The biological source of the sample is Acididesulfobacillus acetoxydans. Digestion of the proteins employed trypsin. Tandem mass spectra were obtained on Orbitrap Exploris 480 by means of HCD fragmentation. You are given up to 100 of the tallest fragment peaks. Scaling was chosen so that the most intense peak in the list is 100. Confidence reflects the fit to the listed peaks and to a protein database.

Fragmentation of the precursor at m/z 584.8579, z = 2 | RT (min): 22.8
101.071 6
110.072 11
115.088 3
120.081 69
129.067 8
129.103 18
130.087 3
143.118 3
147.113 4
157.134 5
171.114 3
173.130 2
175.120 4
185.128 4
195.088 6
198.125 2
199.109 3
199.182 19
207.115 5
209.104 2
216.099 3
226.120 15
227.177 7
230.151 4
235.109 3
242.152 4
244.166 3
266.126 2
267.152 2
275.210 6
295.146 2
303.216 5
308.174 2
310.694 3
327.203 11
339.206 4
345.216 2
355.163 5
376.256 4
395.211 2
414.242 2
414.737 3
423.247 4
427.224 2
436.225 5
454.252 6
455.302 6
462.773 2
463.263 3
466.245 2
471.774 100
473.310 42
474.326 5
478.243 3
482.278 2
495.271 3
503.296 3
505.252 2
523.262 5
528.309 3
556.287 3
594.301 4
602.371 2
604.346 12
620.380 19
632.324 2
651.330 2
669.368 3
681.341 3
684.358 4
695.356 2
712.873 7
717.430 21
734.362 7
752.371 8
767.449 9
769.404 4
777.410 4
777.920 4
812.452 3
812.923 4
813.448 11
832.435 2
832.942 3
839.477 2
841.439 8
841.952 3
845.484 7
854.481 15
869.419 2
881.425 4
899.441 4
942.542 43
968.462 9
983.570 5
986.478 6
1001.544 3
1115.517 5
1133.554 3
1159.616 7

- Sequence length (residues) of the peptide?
  It has 10 residues.

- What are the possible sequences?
  IIPQLTAEKR (prob. 0.99)

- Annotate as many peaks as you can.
  101.071 immonium Q, 175.120 y1, 199.182 a2, 227.177 b2, 303.216 y2, 339.206 internal IPQ, 414.737 y7-NH3²⁺, 423.247 y7²⁺, 462.773 y8-H2O²⁺, 463.263 y8-NH3²⁺, 471.774 y8²⁺, 503.296 y4, 604.346 y5, 717.430 y6, 845.484 y7, 942.542 y8

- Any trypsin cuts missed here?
  It contains 1, located after K9.

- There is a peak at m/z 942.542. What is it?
  The peak at m/z 942.542 comes from y8, that is, the last 8 residues (PQLTAEKR), charge 1+.

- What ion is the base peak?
  m/z 471.774 represents y8²⁺, namely the last 8 residues (PQLTAEKR), charge 2+.